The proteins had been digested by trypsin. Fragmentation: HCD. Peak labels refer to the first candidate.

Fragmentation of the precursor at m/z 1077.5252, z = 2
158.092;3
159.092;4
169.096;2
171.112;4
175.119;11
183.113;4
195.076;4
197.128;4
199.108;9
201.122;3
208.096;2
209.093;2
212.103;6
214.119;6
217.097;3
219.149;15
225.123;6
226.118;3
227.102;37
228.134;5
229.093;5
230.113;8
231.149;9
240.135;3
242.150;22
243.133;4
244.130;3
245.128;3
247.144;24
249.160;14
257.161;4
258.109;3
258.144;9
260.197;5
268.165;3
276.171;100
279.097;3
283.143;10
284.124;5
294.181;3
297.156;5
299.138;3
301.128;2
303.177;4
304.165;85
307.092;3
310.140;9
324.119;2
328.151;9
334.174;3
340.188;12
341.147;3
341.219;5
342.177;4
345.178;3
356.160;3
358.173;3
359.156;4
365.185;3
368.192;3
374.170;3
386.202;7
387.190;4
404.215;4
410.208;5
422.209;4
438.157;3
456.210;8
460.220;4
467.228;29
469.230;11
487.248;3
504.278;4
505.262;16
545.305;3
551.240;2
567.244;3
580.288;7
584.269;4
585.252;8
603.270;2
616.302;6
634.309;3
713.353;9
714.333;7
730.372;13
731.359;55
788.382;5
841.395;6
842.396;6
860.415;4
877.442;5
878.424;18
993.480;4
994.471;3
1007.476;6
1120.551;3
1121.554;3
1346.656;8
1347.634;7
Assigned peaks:
mz,ion
171.112,internal LG
199.108,internal PE-CO
209.093,internal PE-H2O
212.103,internal NP
225.123,internal EI-H2O
227.102,internal PE
228.134,internal LGG
229.093,internal GGN
230.113,internal TQ
243.133,internal EI
245.128,internal FP
258.109,internal QE
258.144,y2-H2O
276.171,a2
304.165,b2
310.140,internal PET-H2O
328.151,internal PET
334.174,internal YLG
340.188,internal PEI
341.147,internal NPE
342.177,internal LGGN
356.160,internal EFP-H2O
359.156,internal ETQ
374.170,internal EFP
386.202,y3-H2O
387.190,y3-NH3
404.215,y3
456.210,internal PETQ
467.228,b3
469.230,internal PEIE
487.248,y4-H2O
505.262,y4
585.252,internal PETQE
616.302,y5-H2O
634.309,y5
713.353,y6-H2O
714.333,y6-NH3
731.359,y6
860.415,y7-H2O
878.424,y7
1007.476,y8
1120.551,y9
1121.554,y9 iso1
1346.656,y11
Likeliest peptide: [Carbamidomethyl]-VFYLGGNPEIEFPETQEK (70%)
Precursor neutral mass: 2153.036 Da